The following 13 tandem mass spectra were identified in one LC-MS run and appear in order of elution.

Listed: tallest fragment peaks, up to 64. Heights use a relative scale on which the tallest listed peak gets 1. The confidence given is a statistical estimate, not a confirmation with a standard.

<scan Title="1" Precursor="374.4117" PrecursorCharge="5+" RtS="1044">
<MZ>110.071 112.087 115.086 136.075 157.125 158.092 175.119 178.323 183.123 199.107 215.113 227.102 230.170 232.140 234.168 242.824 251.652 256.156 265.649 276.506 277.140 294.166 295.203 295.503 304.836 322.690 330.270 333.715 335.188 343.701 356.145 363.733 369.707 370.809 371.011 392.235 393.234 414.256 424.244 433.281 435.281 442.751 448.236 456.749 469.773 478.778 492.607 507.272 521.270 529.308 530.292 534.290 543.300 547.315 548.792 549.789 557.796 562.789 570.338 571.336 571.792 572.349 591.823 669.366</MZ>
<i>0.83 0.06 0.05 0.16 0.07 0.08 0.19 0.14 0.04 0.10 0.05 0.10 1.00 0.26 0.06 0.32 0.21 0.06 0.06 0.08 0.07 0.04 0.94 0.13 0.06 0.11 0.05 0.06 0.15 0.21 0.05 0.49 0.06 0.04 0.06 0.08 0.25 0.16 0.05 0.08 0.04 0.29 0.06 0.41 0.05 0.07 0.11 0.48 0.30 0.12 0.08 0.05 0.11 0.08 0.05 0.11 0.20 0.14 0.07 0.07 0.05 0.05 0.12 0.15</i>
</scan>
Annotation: 110.071: imm. H, 112.087: imm. R-NH3, 136.075: imm. Y, 158.092: y_1-NH3+, 175.119: y_1+, 199.107: int. PE-CO, 215.113: y_2-NH3+, 227.102: int. PE, 230.170: whole tag, 232.140: y_2+, 242.824: y_4+++, 265.649: b_2++, 276.506: y_5+++, 294.166: int. HR, 295.203: y_3++, 304.836: b_5+++, 335.188: b_3-NH3++, 343.701: b_3++, 356.145: int. PEE, 363.733: y_4++, 370.809: parent-H2O^5, 371.011: parent-NH3^5, 393.234: b_1+, 414.256: y_5++, 448.236: b_5-NH3++, 456.749: b_5++, 469.773: y_6-H2O++, 478.778: y_6++, 492.607: y_10+++, 521.270: b_6++, 530.292: b_2+, 534.290: y_7-H2O++, 543.300: y_7++, 562.789: b_7-H2O++, 571.792: b_7++, 591.823: y_8++, 669.366: b_3-NH3+
Interpretation: [TMT6plex]-YHRPEETHK[TMT6plex]GR
Confidence: 99%

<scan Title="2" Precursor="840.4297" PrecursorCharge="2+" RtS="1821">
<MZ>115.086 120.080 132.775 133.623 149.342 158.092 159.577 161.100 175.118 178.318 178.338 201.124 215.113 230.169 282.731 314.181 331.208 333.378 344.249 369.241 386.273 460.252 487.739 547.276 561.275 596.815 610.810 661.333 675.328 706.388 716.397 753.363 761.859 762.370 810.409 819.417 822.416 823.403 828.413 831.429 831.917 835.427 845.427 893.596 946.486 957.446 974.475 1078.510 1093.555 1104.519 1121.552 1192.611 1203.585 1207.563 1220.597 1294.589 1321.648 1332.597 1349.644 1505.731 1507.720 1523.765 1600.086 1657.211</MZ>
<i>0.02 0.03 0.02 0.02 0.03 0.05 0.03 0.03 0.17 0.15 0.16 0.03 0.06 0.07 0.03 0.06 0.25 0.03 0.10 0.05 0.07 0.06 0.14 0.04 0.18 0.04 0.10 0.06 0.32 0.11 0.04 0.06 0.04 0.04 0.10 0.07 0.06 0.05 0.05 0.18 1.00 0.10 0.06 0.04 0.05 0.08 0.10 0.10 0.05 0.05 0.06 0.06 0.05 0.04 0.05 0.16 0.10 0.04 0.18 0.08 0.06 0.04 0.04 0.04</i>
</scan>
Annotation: 120.080: imm. F, 158.092: y_1-NH3+, 175.118: y_1+, 215.113: y_2-NH3+, 230.169: whole tag, 314.181: y_3-NH3+, 331.208: y_3+, 386.273: b_1+, 460.252: y_4+, 487.739: b_6++, 561.275: b_7++, 610.810: b_8++, 675.328: b_9++, 706.388: y_6+, 716.397: b_4+, 753.363: b_11++, 828.413: b_5-NH3+, 831.429: parent-H2O++, 831.917: parent-NH3++, 835.427: y_7+, 845.427: b_5+, 957.446: b_6-NH3+, 974.475: b_6+, 1078.510: y_9+, 1104.519: b_7-NH3+, 1121.552: b_7+, 1192.611: a_8+, 1203.585: b_8-NH3+, 1207.563: y_10+, 1220.597: b_8+, 1294.589: y_11+, 1321.648: a_9+, 1349.644: b_9+, 1505.731: b_11+
Interpretation: [TMT6plex]-RSENEEFVEVGR
Confidence: 99%

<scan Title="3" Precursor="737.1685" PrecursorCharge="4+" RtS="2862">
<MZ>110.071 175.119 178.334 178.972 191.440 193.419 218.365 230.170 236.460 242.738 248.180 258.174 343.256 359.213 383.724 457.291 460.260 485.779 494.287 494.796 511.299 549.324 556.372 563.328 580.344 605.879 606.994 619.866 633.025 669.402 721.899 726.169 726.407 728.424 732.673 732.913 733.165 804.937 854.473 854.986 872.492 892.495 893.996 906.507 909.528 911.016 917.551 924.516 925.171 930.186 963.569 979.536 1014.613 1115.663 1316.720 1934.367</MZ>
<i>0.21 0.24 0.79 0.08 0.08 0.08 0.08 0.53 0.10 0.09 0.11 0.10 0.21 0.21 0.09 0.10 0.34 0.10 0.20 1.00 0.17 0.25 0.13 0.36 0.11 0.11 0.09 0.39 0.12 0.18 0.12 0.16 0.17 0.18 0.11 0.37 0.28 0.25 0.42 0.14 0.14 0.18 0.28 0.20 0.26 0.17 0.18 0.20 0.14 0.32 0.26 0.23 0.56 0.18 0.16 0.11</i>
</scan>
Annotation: 110.071: imm. H, 175.119: y_1+, 230.170: whole tag, 258.174: y_2-NH3++, 494.796: b_5++, 563.328: b_6++, 580.344: y_7++, 619.866: b_7++, 669.402: b_8++, 732.673: parent-H2O++++, 732.913: parent-NH3++++, 733.165: parent-NH3++++ isotope, 804.937: y_11++, 854.473: y_12++, 872.492: y_18+++, 892.495: y_5-NH3+, 893.996: b_12++, 909.528: y_5+, 911.016: y_13++, 924.516: b_18+++, 979.536: y_14++
Interpretation: [TMT6plex]-TANK[TMT6plex]DHLVTAYNHLFETK[TMT6plex]R
Confidence: 90%
Likely also present: [TMT6plex]-ETPPPLVPPAAR/2 at m/z 737.43, with 460.260: b_2+, 511.299: y_5+, 917.551: y_9+, 963.569: b_7+, 1014.613: y_10+, 1115.663: y_11+

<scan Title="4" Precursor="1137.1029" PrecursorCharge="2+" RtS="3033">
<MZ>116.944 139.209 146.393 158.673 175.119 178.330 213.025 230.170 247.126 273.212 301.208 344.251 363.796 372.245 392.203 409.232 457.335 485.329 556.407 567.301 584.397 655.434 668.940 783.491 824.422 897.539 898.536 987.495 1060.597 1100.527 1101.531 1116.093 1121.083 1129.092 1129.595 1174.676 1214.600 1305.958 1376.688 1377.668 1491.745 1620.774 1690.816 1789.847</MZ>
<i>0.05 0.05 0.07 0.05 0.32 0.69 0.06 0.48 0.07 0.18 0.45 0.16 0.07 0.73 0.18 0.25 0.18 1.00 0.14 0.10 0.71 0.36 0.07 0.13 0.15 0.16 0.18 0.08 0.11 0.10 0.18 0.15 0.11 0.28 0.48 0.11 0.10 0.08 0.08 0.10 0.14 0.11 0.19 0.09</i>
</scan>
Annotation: 175.119: y_1+, 230.170: whole tag, 273.212: a_1+, 301.208: b_1+, 344.251: a_2+, 372.245: b_2+, 392.203: y_3-NH3+, 409.232: y_3+, 457.335: a_3+, 485.329: b_3+, 556.407: a_4+, 567.301: y_5+, 584.397: b_4+, 655.434: b_5+, 783.491: b_6+, 897.539: b_7+, 898.536: b_7+ isotope, 1060.597: b_8+, 1100.527: y_9+
Interpretation: [TMT6plex]-AALVAQNYINYQQGTPHR
Confidence: 99%

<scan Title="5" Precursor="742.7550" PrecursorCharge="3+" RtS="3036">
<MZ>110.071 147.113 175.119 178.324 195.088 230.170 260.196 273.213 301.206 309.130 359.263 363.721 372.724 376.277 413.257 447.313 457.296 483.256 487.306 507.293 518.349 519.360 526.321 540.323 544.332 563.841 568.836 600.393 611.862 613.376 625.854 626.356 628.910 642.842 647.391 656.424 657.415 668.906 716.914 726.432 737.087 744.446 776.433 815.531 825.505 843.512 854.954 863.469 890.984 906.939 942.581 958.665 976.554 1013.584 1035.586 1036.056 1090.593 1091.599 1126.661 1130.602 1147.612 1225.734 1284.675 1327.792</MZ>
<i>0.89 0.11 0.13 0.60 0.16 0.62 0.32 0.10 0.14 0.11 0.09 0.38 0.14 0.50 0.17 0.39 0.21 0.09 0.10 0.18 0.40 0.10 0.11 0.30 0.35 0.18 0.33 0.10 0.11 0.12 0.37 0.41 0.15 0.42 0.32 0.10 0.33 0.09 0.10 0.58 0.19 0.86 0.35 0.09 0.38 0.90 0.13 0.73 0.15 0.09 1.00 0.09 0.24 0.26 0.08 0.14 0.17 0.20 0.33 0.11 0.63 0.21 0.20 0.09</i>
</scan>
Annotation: 110.071: imm. H, 195.088: int. HG, 230.170: whole tag, 273.213: a_1+, 301.206: b_1+, 309.130: int. HGN, 376.277: y_1+, 447.313: y_2+, 457.296: b_3+, 518.349: y_3+, 526.321: b_4-H2O+, 540.323: b_9++, 544.332: b_4+, 568.836: b_10++, 625.854: b_11++, 626.356: b_11++ isotope, 642.842: y_10++, 647.391: y_4+, 657.415: b_5+, 716.914: b_13-H2O++, 726.432: b_6-H2O+, 737.087: parent-NH3+++, 744.446: b_6+, 776.433: y_5+, 825.505: b_7-H2O+, 843.512: b_7+, 854.954: b_15++, 863.469: y_6+, 942.581: b_8+, 976.554: y_7+, 1090.593: y_8+, 1091.599: y_8+ isotope, 1130.602: y_9-NH3+, 1147.612: y_9+, 1284.675: y_10+
Interpretation: [TMT6plex]-AGVSISVVHGNLSEEAAK[TMT6plex]
Confidence: 99%

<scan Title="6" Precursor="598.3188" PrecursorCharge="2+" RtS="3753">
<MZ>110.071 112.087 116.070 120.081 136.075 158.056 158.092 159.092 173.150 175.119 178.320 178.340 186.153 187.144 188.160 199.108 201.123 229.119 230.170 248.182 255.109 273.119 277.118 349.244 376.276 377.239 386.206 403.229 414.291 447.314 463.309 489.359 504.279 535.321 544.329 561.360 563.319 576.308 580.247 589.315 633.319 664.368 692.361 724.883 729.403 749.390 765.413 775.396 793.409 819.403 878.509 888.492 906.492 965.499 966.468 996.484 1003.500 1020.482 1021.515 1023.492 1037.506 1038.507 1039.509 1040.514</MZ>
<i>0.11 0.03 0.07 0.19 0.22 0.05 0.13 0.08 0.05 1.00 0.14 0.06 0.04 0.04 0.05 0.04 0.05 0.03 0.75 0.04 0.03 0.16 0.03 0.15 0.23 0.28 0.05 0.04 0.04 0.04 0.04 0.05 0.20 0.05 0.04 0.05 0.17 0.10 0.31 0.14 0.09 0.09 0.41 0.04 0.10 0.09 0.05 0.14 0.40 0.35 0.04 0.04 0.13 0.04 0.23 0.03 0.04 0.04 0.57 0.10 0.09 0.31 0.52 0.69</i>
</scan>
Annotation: 112.087: imm. R-NH3, 120.081: imm. F, 158.092: y_1-NH3+, 159.092: imm. W, 175.119: y_1+, 201.123: int. LD-CO, 229.119: int. LD, 230.170: whole tag, 273.119: y_2-NH3+, 349.244: a_1+, 377.239: b_1+, 386.206: y_3-NH3+, 403.229: y_3+, 504.279: y_4+, 535.321: a_2+, 563.319: b_2+, 589.315: parent-H2O++, 633.319: y_5+, 664.368: a_3+, 692.361: b_3+, 765.413: a_4+, 775.396: b_4-H2O+, 793.409: b_4+, 819.403: y_6+, 906.492: b_5+, 1003.500: b_6-H2O+, 1021.515: b_6+
Interpretation: [TMT6plex]-FWETLDR
Confidence: 99%

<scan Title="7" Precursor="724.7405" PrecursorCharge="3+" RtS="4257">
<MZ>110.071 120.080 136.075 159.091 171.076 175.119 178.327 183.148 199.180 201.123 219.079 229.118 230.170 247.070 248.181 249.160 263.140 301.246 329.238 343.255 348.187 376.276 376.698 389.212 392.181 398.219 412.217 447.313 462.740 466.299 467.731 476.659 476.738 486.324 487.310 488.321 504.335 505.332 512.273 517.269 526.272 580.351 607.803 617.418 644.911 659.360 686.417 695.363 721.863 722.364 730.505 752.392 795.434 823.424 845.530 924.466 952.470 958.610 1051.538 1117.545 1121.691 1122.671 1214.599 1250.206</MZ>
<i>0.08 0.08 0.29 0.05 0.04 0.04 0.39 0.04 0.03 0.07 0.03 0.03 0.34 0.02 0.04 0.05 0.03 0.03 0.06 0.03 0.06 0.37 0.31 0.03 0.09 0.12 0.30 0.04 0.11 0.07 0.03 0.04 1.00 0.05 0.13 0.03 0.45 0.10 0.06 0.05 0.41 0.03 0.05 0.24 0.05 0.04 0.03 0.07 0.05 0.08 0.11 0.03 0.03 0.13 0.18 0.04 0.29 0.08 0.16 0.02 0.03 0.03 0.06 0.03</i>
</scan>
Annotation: 110.071: imm. H, 136.075: imm. Y, 201.123: int. EV-CO, 229.118: int. EV, 230.170: whole tag, 263.140: int. VY, 301.246: a_1+, 329.238: b_1+, 348.187: b_5++, 376.276: y_1+, 376.698: b_6++, 392.181: int. EVY, 412.217: b_7++, 466.299: b_2+, 467.731: b_8-H2O++, 476.738: b_8++, 486.324: y_2-H2O+, 487.310: y_2-NH3+, 504.335: y_2+, 517.269: b_9-H2O++, 526.272: b_9++, 607.803: b_10++, 617.418: y_3+, 695.363: b_5+, 721.863: b_12++, 722.364: b_12++ isotope, 730.505: y_4+, 752.392: b_6+, 795.434: a_7+, 823.424: b_7+, 845.530: y_5+, 952.470: b_8+, 958.610: y_6+, 1051.538: b_9+, 1214.599: b_10+
Interpretation: [TMT6plex]-VHGGDGAEVYIDLLQK[TMT6plex]
Confidence: 99%

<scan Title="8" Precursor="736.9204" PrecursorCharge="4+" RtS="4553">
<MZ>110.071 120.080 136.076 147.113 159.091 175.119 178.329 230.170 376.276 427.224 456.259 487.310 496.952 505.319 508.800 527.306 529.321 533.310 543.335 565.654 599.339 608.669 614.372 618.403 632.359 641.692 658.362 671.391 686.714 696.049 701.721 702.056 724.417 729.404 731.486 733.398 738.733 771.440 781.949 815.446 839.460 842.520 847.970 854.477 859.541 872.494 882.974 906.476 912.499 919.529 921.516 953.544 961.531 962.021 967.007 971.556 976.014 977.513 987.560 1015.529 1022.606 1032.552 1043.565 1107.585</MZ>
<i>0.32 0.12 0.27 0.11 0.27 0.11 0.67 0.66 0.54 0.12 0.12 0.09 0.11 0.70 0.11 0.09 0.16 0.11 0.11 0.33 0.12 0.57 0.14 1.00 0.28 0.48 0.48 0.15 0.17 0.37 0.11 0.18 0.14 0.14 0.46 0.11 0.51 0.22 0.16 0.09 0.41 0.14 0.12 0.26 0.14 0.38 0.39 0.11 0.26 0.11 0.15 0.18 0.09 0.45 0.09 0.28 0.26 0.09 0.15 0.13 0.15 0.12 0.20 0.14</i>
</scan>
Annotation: 110.071: imm. H, 136.076: imm. Y, 230.170: whole tag, 376.276: y_1+, 487.310: y_2-H2O+, 505.319: y_2+, 527.306: b_10+++, 529.321: b_3+, 565.654: b_11+++, 608.669: b_12+++, 618.403: y_3+, 641.692: b_13+++, 658.362: b_4+, 696.049: b_14+++, 731.486: y_4+, 738.733: b_15+++, 771.440: b_5+, 781.949: b_10-NH3++, 839.460: b_11-NH3++, 842.520: y_5-NH3+, 847.970: b_11++, 854.477: b_6-H2O+, 859.541: y_5+, 872.494: b_6+, 912.499: b_12++, 953.544: b_7-H2O+, 962.021: b_13++, 971.556: b_7+, 987.560: y_12++, 1022.606: y_6+, 1043.565: b_14++, 1107.585: b_15++
Interpretation: [TMT6plex]-GLEEITVHNK[TMT6plex]DEVYQILEK[TMT6plex]
Confidence: 99%

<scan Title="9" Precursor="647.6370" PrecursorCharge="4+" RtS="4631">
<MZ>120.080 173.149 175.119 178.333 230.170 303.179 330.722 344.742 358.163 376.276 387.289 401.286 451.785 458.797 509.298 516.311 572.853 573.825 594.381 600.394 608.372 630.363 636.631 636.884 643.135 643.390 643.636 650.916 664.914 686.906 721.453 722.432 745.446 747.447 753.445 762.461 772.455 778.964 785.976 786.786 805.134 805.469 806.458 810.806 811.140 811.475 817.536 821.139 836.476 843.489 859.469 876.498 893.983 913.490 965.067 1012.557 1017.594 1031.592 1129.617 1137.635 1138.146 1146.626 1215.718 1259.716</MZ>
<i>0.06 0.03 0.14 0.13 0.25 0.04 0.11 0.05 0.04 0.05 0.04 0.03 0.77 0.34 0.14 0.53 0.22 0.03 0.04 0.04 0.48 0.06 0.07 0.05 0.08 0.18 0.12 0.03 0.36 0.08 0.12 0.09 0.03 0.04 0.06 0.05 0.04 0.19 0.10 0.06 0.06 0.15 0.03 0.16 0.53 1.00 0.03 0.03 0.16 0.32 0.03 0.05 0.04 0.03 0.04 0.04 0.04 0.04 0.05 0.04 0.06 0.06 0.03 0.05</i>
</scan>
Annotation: 175.119: y_1+, 230.170: whole tag, 303.179: y_2+, 330.722: y_3++, 344.742: b_2++, 358.163: int. LED, 401.286: b_3++, 451.785: y_5++, 458.797: b_4++, 509.298: y_6++, 516.311: b_5++, 572.853: b_6++, 573.825: y_7++, 600.394: int. LEK[TMT6plex], 608.372: b_7++, 630.363: y_8++, 643.135: parent-H2O++++, 643.390: parent-NH3++++, 643.636: parent-NH3++++ isotope, 664.914: b_8++, 686.906: y_9++, 721.453: b_9++, 722.432: y_10++, 762.461: b_14+++, 772.455: y_4-NH3+, 778.964: y_11++, 785.976: b_10++, 805.134: b_15+++, 805.469: b_15+++ isotope, 836.476: y_12++, 843.489: b_11++, 893.983: y_13++, 1017.594: y_6+, 1129.617: y_7-NH3+, 1146.626: y_7+, 1215.718: b_7+, 1259.716: y_8+
Interpretation: [TMT6plex]-TK[TMT6plex]LDDLALLEDLEK[TMT6plex]QR
Confidence: 99%

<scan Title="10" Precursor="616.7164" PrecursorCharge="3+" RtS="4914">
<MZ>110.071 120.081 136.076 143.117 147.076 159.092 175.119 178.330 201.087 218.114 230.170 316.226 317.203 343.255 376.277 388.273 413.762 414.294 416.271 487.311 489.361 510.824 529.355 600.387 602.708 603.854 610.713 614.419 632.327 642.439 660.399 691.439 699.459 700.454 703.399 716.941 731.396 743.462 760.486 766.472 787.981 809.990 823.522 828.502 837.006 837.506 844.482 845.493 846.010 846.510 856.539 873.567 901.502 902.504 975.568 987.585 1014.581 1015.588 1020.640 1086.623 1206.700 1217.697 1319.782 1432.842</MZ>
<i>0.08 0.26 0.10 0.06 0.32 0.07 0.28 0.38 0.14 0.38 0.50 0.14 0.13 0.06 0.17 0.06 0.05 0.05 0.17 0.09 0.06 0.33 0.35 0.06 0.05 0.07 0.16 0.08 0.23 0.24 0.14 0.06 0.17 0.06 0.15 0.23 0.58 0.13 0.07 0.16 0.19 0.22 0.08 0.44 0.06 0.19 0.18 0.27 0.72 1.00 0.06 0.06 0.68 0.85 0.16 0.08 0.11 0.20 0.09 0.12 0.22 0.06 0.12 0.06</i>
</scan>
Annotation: 120.081: imm. F, 175.119: y_1+, 230.170: whole tag, 316.226: y_3++, 317.203: b_1+, 388.273: a_2+, 416.271: b_2+, 510.824: y_6++, 529.355: b_3+, 603.854: y_8++, 610.713: parent-H2O+++, 614.419: y_3-NH3+, 642.439: b_4+, 660.399: y_9++, 699.459: b_5+, 716.941: y_10++, 743.462: y_4-NH3+, 760.486: y_4+, 766.472: y_11++, 787.981: b_10++, 828.502: b_6+, 837.506: b_11++, 856.539: y_5-NH3+, 873.567: y_5+, 975.568: b_7+, 1020.640: y_6+, 1206.700: y_8+, 1217.697: b_9+, 1319.782: y_9+
Interpretation: [TMT6plex]-SVLIGEFLEK[TMT6plex]VR
Confidence: 99%

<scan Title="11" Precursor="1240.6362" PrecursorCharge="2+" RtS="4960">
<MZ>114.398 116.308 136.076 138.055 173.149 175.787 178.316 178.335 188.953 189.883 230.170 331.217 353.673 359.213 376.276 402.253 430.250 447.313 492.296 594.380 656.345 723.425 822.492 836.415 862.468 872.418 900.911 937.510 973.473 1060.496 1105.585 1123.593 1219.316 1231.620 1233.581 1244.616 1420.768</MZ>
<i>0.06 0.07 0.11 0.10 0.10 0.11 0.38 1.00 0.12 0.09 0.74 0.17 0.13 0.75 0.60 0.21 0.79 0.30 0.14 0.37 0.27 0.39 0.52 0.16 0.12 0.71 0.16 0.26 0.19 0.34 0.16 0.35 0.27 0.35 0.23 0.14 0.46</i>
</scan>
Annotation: 230.170: whole tag, 331.217: a_1+, 359.213: b_1+, 376.276: y_1+, 402.253: a_2+, 430.250: b_2+, 447.313: y_2+, 594.380: y_3+, 656.345: b_4+, 723.425: y_4+, 822.492: y_5+, 872.418: b_6+, 973.473: b_7+, 1060.496: b_8+, 1105.585: y_7-H2O+, 1123.593: y_7+, 1231.620: parent-H2O++, 1420.768: y_10+
Interpretation: [TMT6plex]-EAPETDTSPSLWDVEFAK[TMT6plex]
Confidence: 99%

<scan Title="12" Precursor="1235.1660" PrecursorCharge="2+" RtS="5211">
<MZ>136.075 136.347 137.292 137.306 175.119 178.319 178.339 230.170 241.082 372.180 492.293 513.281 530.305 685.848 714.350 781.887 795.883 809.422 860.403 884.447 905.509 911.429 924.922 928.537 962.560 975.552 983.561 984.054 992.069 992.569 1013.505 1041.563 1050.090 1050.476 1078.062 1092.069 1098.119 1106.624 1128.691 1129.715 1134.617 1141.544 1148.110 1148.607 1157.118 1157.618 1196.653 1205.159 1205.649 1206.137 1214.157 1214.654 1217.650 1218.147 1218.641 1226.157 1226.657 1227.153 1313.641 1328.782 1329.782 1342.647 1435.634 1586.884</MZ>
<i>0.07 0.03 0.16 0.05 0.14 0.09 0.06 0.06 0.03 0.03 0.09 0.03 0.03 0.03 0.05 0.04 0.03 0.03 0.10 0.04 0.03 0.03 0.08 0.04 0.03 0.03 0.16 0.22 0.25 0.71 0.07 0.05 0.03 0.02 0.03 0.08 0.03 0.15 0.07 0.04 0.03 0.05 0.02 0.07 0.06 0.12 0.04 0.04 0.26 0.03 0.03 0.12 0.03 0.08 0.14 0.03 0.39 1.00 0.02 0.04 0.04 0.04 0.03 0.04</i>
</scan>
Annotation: 175.119: y_1+, 230.170: whole tag, 241.082: b_2-H2O+, 372.180: b_3+, 513.281: y_4-NH3+, 530.305: y_4+, 884.447: b_7+, 983.561: y_14-NH3++, 984.054: y_14-NH3++ isotope, 992.069: y_14++, 1141.544: b_9+, 1148.110: b_17++, 1148.607: b_17++ isotope, 1226.157: parent-H2O++, 1226.657: parent-NH3++, 1227.153: parent-NH3++ isotope, 1328.782: y_9+, 1329.782: y_9+ isotope
Interpretation: [Acetyl]-SELDQLRQEAEQLK[TMT6plex]NQIR
Confidence: 90%

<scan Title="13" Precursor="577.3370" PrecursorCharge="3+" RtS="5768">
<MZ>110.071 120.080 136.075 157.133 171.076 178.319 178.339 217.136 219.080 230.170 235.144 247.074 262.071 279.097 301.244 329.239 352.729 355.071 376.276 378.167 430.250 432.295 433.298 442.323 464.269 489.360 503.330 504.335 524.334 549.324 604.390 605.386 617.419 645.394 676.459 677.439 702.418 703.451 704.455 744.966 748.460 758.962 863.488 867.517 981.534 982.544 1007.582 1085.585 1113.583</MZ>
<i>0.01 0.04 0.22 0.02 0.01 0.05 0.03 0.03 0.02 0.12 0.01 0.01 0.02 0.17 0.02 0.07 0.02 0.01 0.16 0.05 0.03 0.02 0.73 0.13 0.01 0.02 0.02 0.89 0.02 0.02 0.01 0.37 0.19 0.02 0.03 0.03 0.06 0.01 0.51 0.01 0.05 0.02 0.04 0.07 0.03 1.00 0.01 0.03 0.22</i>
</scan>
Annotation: 136.075: imm. Y, 219.080: int. DM-CO, 230.170: whole tag, 247.074: int. DM, 279.097: int. YD, 301.244: a_1+, 329.239: b_1+, 376.276: y_1+, 378.167: int. VYD, 433.298: y_2+, 442.323: b_2+, 504.335: y_3+, 605.386: b_3+, 617.419: y_4+, 676.459: a_4+, 704.455: b_4+, 748.460: y_5+, 863.488: y_6+, 867.517: b_5+, 982.544: b_6+, 1085.585: a_7+, 1113.583: b_7+
Interpretation: [TMT6plex]-VLYVYDMLAGK[TMT6plex]
Confidence: 99%

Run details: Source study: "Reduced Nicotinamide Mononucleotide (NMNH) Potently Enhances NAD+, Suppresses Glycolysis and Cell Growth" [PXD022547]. Organism(s): Homo sapiens. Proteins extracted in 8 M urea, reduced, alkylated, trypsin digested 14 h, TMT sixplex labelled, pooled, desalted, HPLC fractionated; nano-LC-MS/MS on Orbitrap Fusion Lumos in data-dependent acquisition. Sample details: material: cultured cells. The proteins were cleaved with trypsin. Instrument used: Orbitrap Fusion Lumos. Fragmentation used: HCD.